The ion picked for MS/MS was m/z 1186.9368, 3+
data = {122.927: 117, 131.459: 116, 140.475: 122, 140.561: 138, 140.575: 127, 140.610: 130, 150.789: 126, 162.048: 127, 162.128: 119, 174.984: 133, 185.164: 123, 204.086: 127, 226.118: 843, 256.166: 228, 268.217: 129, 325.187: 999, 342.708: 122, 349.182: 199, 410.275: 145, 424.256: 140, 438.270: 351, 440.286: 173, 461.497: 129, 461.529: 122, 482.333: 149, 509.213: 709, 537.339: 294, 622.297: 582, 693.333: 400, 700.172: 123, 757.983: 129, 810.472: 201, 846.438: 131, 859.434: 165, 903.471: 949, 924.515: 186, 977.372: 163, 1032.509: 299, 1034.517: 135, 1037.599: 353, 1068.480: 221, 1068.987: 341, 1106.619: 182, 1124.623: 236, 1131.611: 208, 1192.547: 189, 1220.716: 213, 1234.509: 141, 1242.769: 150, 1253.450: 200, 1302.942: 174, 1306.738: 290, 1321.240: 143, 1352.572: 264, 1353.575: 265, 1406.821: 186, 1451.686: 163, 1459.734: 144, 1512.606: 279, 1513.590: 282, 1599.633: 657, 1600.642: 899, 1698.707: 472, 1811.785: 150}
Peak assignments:
- 226.118: internal PQ
- 256.166: b3
- 325.187: internal VPQ
- 349.182: y3
- 424.256: internal VPQV
- 438.270: internal PQVI
- 440.286: internal QVIV
- 482.333: b5
- 509.213: y4
- 537.339: internal PQVIV
- 622.297: y5
- 693.333: y6
- 810.472: b8
- 903.471: y8
- 924.515: b9
- 1032.509: y9
- 1037.599: b10
- 1068.480: y18++
- 1068.987: y18++ isotope
- 1106.619: b11-H2O
- 1124.623: b11
- 1192.547: y10
- 1306.738: b13-H2O
- 1352.572: y11
- 1353.575: y11 isotope
- 1512.606: y12
- 1599.633: y13
- 1600.642: y13 isotope
- 1698.707: y14
- 1811.785: y15
Proposed peptide: LAALLAQENLSLSVPQVIVSC[Carbamidomethyl]C[Carbamidomethyl]C[Carbamidomethyl]EPLALC[Carbamidomethyl]SSR (prob. 99%)
Chemical formula: C150H256N42O49S4
Monoisotopic mass: 3557.7714 Da
Precursor error: +4.8 ppm
Intensity explained: 70%
Bond coverage: 19 of 31
Species: Homo sapiens
Observed mass: 3557.789 Da

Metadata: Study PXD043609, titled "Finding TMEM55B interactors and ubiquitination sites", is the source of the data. This sample is of Homo sapiens origin. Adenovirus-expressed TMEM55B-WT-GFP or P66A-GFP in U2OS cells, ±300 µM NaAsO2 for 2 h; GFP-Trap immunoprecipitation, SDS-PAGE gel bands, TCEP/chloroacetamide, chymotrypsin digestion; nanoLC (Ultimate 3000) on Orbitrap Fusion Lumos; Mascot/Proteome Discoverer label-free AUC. Sample details: strain: U2OS; material: cells; genotype: overexpression of TMEM55B-GFP; extract: GFP immunoprecipitation, gel bands. MS/MS on Orbitrap Fusion Lumos, fragmentation by HCD.